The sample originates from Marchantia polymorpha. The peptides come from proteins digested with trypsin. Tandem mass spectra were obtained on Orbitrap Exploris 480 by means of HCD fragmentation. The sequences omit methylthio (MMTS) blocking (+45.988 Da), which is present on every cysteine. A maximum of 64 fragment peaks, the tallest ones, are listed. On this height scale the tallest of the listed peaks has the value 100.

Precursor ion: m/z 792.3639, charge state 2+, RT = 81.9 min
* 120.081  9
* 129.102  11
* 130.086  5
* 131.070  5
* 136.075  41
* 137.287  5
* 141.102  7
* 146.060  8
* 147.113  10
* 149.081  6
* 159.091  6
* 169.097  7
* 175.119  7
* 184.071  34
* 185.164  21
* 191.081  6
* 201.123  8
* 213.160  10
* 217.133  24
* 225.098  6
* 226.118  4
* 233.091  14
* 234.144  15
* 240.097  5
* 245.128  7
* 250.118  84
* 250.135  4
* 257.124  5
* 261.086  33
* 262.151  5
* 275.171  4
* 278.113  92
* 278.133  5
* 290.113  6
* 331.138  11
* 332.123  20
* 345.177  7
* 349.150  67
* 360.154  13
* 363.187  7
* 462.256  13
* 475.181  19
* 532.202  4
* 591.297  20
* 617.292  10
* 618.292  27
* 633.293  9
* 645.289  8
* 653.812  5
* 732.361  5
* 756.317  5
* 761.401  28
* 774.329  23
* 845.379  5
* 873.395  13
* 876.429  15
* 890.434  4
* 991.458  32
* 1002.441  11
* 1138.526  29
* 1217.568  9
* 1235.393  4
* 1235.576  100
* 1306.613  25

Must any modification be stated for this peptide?
No modifications to list.

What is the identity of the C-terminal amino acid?
Lysine, written K.

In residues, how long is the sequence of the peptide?
Number of residues: 14.

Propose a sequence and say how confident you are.
NYAPFDDGLEVESK (0.99)

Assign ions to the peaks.
y1 = 147.113, y2 = 234.144, y3 = 363.187, y4 = 462.256, y5 = 591.297, y7 = 761.401, y8 = 876.429, y9 = 991.458, y10 = 1138.526, y11 = 1235.576, y11++ = 618.292, y12 = 1306.613, y12++ = 653.812, b2 = 278.113, b3 = 349.150, y1-H2O = 129.102, y1-NH3 = 130.086, y3-H2O = 345.177, y11-H2O = 1217.568, b2-NH3 = 261.086, b3-H2O = 331.138, b3-NH3 = 332.123, a2 = 250.118, int AP-CO = 141.102, int AP = 169.097, int PF-CO = 217.133, int PF = 245.128, int PFD = 360.154, int PFDD = 475.181, int PFDDG = 532.202, int PFDDGL = 645.289, immonium F = 120.081, immonium Y = 136.075

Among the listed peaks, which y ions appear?
y1, y2, y3, y4, y5, y7, y8, y9, y10, y11 and y12.

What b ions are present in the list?
b2 and b3.

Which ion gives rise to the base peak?
The signal at m/z 1235.576 corresponds to y11, namely the last 11 residues (PFDDGLEVESK), charge 1+.

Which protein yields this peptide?
Fatty acid desaturase domain-containing protein (AXG93_2278s1000, A0A176WI48), residues 435 to 448.